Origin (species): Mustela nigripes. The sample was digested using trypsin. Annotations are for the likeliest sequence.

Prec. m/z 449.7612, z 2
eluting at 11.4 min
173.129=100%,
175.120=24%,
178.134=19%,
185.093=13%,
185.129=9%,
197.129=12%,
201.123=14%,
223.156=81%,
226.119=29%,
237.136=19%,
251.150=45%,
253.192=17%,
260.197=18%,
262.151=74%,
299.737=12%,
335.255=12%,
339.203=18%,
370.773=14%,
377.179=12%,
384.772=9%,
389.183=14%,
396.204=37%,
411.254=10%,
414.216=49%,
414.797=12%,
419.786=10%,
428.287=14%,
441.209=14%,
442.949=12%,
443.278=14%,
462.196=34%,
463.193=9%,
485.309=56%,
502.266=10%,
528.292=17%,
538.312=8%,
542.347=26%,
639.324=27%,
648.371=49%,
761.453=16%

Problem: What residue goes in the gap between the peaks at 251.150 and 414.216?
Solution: The interval measures 163.066 and matches tyrosine (Y), residue mass 163.063.

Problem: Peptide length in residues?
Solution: It has 7 residues.

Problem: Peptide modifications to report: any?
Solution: No modifications to list.

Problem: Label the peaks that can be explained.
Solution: 223.16 -> a2, 485.31 -> y4, 414.22 -> b3, 648.37 -> y5, 251.15 -> b2, 396.20 -> b3-H2O, 639.32 -> b5, 339.20 -> int PQL, 260.20 -> y2, 761.45 -> y6, 389.18 -> int YPQ, 502.27 -> int IYPQ

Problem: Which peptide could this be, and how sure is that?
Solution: HIYPQLK (secure)

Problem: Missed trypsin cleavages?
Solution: None.

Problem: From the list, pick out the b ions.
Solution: b2, b3 and b5.

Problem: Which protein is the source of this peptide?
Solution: 3-hydroxyisobutyryl-CoA hydrolase (HIBCH, M3YLW3, Mustela putorius), residues 65 to 71; it is shared, with other genes numbering 1.

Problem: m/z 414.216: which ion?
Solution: The ion b3 gives the peak at m/z 414.216; it corresponds to the first 3 residues (HIY), charge 1+.